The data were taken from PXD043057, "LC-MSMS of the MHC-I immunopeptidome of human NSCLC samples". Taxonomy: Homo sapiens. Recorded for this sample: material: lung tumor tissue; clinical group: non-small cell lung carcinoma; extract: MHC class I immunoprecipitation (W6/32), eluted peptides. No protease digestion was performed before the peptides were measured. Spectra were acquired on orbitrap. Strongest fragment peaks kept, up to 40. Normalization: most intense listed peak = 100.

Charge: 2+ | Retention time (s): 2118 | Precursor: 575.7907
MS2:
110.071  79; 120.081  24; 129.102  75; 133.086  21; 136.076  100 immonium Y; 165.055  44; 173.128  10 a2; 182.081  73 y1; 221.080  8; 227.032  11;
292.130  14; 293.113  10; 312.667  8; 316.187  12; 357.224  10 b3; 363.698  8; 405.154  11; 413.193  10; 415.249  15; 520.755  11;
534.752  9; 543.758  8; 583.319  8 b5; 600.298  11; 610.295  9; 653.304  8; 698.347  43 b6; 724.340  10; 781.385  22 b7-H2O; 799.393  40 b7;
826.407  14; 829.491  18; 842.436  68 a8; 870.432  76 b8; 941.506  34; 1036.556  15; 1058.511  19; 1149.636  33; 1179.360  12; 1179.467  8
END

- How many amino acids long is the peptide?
  Length: 10 residues.

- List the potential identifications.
  1) SLRPEDTAVY 99%